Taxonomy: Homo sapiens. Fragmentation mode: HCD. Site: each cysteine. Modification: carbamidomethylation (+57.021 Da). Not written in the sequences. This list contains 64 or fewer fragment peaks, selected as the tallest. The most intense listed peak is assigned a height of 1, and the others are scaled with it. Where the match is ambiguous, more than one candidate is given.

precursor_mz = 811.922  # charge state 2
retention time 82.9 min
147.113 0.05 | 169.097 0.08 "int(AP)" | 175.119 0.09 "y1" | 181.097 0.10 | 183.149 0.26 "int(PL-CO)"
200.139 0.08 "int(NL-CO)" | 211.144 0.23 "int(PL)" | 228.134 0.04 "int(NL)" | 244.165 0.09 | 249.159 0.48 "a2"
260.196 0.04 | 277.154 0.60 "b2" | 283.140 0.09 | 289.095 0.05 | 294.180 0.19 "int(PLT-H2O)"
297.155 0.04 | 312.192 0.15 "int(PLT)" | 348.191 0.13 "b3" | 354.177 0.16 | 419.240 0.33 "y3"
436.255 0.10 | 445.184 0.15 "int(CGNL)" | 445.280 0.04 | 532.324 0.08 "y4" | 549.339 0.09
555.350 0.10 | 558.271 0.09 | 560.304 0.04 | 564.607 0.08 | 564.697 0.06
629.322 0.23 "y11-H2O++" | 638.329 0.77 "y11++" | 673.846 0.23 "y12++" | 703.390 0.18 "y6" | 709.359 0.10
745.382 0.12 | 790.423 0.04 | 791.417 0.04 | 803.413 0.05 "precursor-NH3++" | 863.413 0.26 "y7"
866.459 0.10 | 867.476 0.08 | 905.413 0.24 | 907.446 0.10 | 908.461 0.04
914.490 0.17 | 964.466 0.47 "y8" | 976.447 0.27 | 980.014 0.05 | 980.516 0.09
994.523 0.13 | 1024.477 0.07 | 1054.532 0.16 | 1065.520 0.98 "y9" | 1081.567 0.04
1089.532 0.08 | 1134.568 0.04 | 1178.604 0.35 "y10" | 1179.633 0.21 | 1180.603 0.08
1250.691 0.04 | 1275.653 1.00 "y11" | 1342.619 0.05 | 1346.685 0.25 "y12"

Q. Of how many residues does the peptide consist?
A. It has 14 residues.

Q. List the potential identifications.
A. YLAPLTTCGNLPFR (99%)